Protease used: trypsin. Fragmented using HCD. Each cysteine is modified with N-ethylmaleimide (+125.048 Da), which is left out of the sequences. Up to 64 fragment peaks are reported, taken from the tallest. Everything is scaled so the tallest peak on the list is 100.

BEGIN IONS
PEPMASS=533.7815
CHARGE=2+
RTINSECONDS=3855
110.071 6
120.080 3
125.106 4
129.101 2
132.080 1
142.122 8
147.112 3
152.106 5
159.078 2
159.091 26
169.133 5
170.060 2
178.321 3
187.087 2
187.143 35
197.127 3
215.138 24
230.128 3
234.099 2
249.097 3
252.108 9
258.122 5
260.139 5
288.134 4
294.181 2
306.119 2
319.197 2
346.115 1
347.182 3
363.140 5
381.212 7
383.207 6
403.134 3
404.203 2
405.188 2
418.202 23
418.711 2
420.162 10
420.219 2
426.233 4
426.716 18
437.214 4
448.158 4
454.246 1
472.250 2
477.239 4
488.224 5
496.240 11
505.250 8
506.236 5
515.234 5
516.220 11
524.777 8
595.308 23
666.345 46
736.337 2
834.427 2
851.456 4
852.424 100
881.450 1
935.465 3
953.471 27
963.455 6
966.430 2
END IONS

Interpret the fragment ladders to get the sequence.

Precursor record: m/z 533.7815 | charge 2+ | neutral mass 1065.548 Da.

We read the y series from the C-terminus, starting from water plus a proton (19.018):
y1 147.112: +128.094 = K
y2 294.181: +147.069 = F
y3 381.212: +87.031 = S
y4 496.240: +115.028 = D
y5 595.308: +99.068 = V
y6 666.345: +71.037 = A
y7 852.424: +186.079 = W
y8 953.471: +101.047 = T
From the final y ion to the whole peptide (MH+): 113.08 = L/I

b ladder from the N-terminus, baseline proton = 1.007:
b2 215.138: +214.131 = maybe L/I + T; order not shown
b4 472.250: +257.112 = maybe A + W, or E + Q; order not shown

The peptide assignment is LTWAVDSFK, for which the calculated mass is 1065.549 Da. The masses do not tell L from I, so that choice is not read from the ladders.

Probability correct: 99%
Interpreted peaks: 120.080 [Imm-F], 129.101 [y1-18], 147.112 [y1], 159.091 [Imm-W], 187.143 [a2], 197.127 [b2-18], 215.138 [b2], 230.128 [int WA-28], 258.122 [int WA], 260.139 [int TW-28], 288.134 [int TW], 294.181 [y2], 381.212 [y3], 383.207 [b3-18], 418.202 [y7-17(2+)], 426.716 [y7(2+)], 454.246 [b4-18], 472.250 [b4], 477.239 [y8(2+)], 496.240 [y4], 524.777 [precursor-18(2+)], 595.308 [y5], 666.345 [y6], 852.424 [y7], 935.465 [y8-18], 953.471 [y8]